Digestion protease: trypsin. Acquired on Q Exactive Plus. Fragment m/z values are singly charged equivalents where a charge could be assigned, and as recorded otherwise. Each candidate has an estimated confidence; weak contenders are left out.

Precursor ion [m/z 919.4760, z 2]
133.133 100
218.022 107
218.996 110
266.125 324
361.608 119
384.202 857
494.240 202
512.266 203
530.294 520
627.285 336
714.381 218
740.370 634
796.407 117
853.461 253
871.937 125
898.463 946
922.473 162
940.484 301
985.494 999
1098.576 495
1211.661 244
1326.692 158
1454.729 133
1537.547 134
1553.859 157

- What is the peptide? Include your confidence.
  #1 FVHQDILSPSPSPSQAK - very high

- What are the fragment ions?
  266.125 [int(HQ)]; 384.202 [b3]; 512.266 [b4]; 530.294 [y5]; 627.285 [b5]; 714.381 [y7]; 740.370 [b6]; 796.407 [y15++]; 853.461 [b7]; 898.463 [y9]; 922.473 [b8-H2O]; 940.484 [b8]; 985.494 [y10]; 1098.576 [y11]; 1211.661 [y12]; 1326.692 [y13]; 1454.729 [y14]

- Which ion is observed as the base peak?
  The identity of the m/z 985.494 peak is y10: the last 10 residues (SPSPSPSQAK), charge 1+.

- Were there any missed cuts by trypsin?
  None present.

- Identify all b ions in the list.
  b3, b4, b5, b6, b7 and b8.

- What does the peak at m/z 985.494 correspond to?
  The ion y10 gives the peak at m/z 985.494; it corresponds to the last 10 residues (SPSPSPSQAK), charge 1+.